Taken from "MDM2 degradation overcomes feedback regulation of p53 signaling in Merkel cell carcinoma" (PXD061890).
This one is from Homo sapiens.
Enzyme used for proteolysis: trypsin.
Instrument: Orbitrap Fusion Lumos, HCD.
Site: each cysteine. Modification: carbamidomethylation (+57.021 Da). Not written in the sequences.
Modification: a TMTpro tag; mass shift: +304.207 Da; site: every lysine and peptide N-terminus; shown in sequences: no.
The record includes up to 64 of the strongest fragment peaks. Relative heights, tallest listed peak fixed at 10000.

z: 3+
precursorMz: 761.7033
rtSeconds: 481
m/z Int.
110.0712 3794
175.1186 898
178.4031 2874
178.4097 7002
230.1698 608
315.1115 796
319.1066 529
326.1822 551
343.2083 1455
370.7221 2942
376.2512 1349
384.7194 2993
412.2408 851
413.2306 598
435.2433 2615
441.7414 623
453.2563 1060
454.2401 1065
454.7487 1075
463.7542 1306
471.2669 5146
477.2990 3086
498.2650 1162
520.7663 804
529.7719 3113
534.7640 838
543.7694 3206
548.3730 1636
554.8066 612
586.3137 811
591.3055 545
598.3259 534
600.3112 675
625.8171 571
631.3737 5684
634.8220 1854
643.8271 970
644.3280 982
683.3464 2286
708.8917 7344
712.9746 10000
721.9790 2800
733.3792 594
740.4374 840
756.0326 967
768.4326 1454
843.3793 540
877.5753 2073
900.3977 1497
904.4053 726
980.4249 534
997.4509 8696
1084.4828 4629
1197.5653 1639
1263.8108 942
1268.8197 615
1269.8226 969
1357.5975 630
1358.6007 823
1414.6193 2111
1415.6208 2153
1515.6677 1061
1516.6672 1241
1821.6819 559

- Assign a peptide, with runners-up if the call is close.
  {"ATPGHTGCLSPGCPDQPAR": 0.99}

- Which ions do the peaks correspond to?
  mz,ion
110.0712,immonium H
175.1186,y1
315.1115,int PGC
319.1066,int TGC
326.1822,y3-NH3
343.2083,y3
376.2512,b1
384.7194,b5(2+)
435.2433,b6(2+)
453.2563,y4-H2O
454.2401,y4-NH3
454.7487,b7-H2O(2+)
463.7542,b7(2+)
471.2669,y4
477.2990,b2
534.7640,b8-H2O(2+)
543.7694,b8(2+)
591.3055,b9-H2O(2+)
600.3112,b9(2+)
631.3737,b4
634.8220,b10-H2O(2+)
643.8271,b10(2+)
644.3280,b10(2+) 13C
683.3464,y6
740.4374,a5
756.0326,prec-NH3(3+)
768.4326,b5
843.3793,y7
900.3977,y8
980.4249,y9-NH3
997.4509,y9
1084.4828,y10
1197.5653,y11
1357.5975,y12
1358.6007,y12 13C
1414.6193,y13
1415.6208,y13 13C
1515.6677,y14
1516.6672,y14 13C